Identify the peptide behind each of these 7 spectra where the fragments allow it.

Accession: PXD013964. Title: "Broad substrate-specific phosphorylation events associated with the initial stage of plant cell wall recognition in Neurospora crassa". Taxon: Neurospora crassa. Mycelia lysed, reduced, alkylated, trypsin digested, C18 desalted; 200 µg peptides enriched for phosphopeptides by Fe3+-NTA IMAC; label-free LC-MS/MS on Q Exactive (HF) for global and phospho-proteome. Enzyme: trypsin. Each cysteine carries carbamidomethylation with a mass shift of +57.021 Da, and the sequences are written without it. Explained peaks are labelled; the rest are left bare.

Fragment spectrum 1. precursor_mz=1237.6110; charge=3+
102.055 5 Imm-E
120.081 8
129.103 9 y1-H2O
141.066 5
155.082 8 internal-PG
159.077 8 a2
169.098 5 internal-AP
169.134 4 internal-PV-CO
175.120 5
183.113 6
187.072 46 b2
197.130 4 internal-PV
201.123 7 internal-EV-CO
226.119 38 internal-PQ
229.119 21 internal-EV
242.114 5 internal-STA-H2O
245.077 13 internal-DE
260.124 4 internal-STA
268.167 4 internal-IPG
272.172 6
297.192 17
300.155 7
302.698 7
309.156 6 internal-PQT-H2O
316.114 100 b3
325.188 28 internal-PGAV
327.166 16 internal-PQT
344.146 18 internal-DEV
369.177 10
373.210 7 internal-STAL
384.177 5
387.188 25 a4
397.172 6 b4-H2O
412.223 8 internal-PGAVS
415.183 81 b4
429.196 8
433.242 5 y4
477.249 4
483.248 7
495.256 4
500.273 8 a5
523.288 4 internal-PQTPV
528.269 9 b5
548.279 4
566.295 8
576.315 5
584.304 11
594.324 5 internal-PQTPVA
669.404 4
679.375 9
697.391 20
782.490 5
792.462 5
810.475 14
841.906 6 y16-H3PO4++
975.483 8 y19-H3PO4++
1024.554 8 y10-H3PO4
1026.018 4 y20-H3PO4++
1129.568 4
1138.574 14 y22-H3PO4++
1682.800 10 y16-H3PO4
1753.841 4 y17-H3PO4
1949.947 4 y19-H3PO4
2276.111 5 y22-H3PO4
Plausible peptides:
- ADEVIPGAVSTALLPQTPVAPESESEPS[Phospho]RPATATNK	35%
- ADEVIPGAVSTALLPQTPVAPESESEPSRPAT[Phospho]ATNK	35%
- ADEVIPGAVSTALLPQTPVAPESES[Phospho]EPSRPATATNK	10%
- ADEVIPGAVSTALLPQTPVAPES[Phospho]ESEPSRPATATNK	5%
Precursor neutral mass: 3709.811 Da

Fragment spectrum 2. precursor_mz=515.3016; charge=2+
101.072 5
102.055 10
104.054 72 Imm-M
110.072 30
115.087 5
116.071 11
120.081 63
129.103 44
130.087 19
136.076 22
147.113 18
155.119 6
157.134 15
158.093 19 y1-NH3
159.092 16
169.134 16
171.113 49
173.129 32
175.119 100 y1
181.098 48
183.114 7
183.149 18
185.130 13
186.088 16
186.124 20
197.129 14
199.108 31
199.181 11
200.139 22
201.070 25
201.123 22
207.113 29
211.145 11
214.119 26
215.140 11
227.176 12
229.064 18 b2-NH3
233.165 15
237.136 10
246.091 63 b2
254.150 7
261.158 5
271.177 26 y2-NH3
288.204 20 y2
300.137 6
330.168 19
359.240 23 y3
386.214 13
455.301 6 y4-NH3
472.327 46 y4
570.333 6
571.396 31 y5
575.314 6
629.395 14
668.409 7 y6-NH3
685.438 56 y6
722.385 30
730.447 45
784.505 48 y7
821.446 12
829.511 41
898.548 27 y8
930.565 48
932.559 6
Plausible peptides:
- MNVNVLALR	90%
Precursor error: +8.3 ppm
Share of listed intensity explained: 36%
Bonds covered: 8 of 8
Precursor neutral mass: 1028.589 Da

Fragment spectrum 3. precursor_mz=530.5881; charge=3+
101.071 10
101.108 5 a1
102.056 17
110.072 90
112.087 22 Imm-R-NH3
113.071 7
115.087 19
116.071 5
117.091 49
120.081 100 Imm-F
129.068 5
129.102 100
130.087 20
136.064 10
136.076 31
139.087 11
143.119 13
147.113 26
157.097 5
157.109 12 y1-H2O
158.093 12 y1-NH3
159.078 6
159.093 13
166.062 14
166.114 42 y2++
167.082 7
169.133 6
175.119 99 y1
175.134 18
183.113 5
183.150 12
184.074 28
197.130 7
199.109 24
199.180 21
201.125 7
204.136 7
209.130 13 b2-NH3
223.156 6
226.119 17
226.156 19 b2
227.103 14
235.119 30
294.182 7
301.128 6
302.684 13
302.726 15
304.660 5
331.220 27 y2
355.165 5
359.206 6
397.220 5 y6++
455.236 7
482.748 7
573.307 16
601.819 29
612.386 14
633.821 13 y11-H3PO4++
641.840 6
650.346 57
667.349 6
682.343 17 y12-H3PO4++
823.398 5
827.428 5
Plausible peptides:
- KPGS[Phospho]M[Oxidation]SLSFLDRR	50%
- KPGSM[Oxidation]S[Phospho]LSFLDRR	35%
Precursor neutral mass: 1588.742 Da

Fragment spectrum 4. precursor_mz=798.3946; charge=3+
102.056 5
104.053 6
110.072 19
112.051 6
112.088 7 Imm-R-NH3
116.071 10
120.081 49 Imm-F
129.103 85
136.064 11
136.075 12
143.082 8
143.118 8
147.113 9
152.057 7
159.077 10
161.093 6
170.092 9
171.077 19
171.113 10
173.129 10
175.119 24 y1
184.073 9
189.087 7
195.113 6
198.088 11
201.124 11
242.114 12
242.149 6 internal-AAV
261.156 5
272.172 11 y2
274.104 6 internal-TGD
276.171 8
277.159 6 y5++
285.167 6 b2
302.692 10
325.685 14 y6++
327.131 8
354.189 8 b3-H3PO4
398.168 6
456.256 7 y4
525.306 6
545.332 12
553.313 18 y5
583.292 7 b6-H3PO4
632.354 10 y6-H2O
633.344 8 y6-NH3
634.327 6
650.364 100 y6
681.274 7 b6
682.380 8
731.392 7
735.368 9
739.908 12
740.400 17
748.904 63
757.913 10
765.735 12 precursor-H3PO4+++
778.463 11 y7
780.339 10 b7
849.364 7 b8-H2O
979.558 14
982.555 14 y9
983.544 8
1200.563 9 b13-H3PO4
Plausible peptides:
- RQS[Phospho]SAAVSASTGDLGFKPPPSPR	70%
- RQSS[Phospho]AAVSASTGDLGFKPPPSPR	30%
Precursor neutral mass: 2392.162 Da

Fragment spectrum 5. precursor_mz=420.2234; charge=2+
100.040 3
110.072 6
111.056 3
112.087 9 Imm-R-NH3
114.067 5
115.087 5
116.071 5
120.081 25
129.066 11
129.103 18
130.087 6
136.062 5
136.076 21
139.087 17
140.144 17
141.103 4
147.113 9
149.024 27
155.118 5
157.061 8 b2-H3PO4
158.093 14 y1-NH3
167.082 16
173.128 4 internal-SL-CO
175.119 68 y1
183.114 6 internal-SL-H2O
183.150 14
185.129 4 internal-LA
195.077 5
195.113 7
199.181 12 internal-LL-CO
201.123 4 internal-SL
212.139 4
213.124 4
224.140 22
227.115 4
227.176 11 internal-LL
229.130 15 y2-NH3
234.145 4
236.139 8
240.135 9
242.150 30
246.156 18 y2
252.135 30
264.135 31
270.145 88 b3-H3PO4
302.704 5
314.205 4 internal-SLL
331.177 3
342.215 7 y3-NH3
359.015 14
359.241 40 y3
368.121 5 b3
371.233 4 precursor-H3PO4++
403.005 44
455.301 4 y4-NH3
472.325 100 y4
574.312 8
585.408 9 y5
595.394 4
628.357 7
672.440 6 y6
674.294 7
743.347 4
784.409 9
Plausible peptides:
- S[Phospho]SLLLAR	85%
- SS[Phospho]LLLAR	10%
Precursor error: +1.0 ppm
Share of listed intensity explained: 47%
Bonds covered: 6 of 6
Precursor neutral mass: 838.432 Da

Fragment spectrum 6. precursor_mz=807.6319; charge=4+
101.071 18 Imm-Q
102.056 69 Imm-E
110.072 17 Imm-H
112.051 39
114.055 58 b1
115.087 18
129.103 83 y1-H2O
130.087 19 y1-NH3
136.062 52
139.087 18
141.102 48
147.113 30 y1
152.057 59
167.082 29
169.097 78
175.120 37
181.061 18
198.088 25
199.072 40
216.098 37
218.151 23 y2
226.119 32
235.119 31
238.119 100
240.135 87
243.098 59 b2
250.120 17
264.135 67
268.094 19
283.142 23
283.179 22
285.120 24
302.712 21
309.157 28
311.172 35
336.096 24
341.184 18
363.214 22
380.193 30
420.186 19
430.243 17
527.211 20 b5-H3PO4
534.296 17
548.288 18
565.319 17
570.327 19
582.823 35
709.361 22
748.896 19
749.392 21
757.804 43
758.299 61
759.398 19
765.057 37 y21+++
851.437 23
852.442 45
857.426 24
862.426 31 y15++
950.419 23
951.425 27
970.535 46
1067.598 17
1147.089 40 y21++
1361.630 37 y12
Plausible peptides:
- [Acetyl]-AESQS[Phospho]PAAAPAATTKPHKPDQDAFNENLAK	85%
Precursor error: +1.6 ppm
Share of listed intensity explained: 25%
Bonds covered: 7 of 29
Precursor neutral mass: 3226.498 Da

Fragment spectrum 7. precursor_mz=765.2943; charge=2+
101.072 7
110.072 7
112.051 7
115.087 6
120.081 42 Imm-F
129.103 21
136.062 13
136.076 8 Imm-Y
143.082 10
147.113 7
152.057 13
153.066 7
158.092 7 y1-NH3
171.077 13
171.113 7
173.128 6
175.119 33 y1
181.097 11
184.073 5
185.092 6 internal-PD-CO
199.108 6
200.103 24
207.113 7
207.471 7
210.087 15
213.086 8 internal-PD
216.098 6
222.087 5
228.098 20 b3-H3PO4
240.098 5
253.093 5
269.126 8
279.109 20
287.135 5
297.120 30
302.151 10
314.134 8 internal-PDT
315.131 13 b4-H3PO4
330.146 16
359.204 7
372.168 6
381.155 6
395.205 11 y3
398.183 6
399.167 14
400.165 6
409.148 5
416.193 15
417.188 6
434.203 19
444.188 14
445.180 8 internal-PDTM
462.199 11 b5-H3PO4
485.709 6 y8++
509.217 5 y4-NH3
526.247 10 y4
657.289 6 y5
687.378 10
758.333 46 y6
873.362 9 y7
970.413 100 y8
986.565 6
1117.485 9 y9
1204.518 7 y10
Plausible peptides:
- GST[Phospho]SFPDTMMGYR	55%
- GS[Phospho]TSFPDTMMGYR	40%
Precursor neutral mass: 1528.574 Da